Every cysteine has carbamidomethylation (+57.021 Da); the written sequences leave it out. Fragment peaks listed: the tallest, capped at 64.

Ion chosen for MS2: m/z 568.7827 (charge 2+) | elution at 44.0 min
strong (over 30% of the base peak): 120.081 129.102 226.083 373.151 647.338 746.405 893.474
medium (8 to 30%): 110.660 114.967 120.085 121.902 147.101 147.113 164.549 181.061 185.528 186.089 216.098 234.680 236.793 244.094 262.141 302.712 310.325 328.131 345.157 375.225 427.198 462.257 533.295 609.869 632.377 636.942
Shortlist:
* ENFVNASIDK: secure, 99%
Mods: none | Precursor mass error: -0.1 ppm | Explained intensity: 67% | Bond coverage: 8 of 9 | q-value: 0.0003 | Protein's organism: Plasmodium berghei | Residues the ladder does not order: E1-N2
Ion assignments:
y1 147.11
y2 262.14
y3 375.23
y4 462.26
y5 533.30
y6 647.34
y7 746.41
y8 893.47
b2 244.09
y1-H2O 129.10
b2-H2O 226.08
b3-H2O 373.15
a2 216.10
internal NA 186.09
immonium F 120.08

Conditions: The sample comes from Plasmodium berghei ANKA. Sample conditions: strain: ANKA. For digestion, trypsin was used. Instrument: Orbitrap Fusion Lumos.